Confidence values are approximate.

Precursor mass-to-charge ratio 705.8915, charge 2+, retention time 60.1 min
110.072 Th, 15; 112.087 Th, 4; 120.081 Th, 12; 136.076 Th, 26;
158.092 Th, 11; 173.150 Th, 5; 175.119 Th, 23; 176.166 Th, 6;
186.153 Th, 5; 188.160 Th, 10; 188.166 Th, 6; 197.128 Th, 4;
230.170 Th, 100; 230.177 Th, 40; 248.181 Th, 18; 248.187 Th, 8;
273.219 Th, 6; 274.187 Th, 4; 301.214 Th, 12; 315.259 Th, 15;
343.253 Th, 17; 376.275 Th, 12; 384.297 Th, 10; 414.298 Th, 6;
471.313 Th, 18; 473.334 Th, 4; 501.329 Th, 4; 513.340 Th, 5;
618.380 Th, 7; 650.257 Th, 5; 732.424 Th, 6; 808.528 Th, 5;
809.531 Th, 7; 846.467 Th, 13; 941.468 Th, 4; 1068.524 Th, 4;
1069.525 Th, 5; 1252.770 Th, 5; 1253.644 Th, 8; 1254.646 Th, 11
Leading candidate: (+229.16)-IQFNNYQVR 99%
Modified residues: a TMT 6/10/11-plex tag on the N-terminus; Molecular formula: C61[13C]4H100N17[15N]O17; Calculated monoisotopic mass: 1409.7618 Da; Cleavages seen: 7 of 8; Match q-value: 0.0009; From protein: ATP-binding cassette sub-family C member 2 (ABCC2, Q92887); Position in protein: 1300-1308; Species: Homo sapiens; Measured neutral mass: 1409.768 Da
What each peak is:
110.072 Th, 15 = n/a; 112.087 Th, 4 = R-NH3 immonium; 120.081 Th, 12 = F immonium; 136.076 Th, 26 = Y immonium;
158.092 Th, 11 = y1-NH3; 173.150 Th, 5 = n/a; 175.119 Th, 23 = y1; 176.166 Th, 6 = n/a;
186.153 Th, 5 = n/a; 188.160 Th, 10 = n/a; 188.166 Th, 6 = n/a; 197.128 Th, 4 = n/a;
230.170 Th, 100 = whole tag; 230.177 Th, 40 = n/a; 248.181 Th, 18 = n/a; 248.187 Th, 8 = n/a;
273.219 Th, 6 = n/a; 274.187 Th, 4 = y2; 301.214 Th, 12 = n/a; 315.259 Th, 15 = a1;
343.253 Th, 17 = b1; 376.275 Th, 12 = n/a; 384.297 Th, 10 = n/a; 414.298 Th, 6 = n/a;
471.313 Th, 18 = b2; 473.334 Th, 4 = n/a; 501.329 Th, 4 = n/a; 513.340 Th, 5 = n/a;
618.380 Th, 7 = b3; 650.257 Th, 5 = n/a; 732.424 Th, 6 = b4; 808.528 Th, 5 = n/a;
809.531 Th, 7 = n/a; 846.467 Th, 13 = b5; 941.468 Th, 4 = n/a; 1068.524 Th, 4 = y8;
1069.525 Th, 5 = n/a; 1252.770 Th, 5 = n/a; 1253.644 Th, 8 = n/a; 1254.646 Th, 11 = n/a

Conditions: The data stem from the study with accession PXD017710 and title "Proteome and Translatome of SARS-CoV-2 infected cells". The biological source of the sample is Homo sapiens. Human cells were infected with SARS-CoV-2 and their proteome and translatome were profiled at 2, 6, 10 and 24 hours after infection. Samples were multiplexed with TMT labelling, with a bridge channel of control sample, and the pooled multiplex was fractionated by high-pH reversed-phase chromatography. Sample details: run type: fraction series; material: cells; fraction: 5. Enzymatic digestion was performed using trypsin. Acquired on Q Exactive HF with HCD.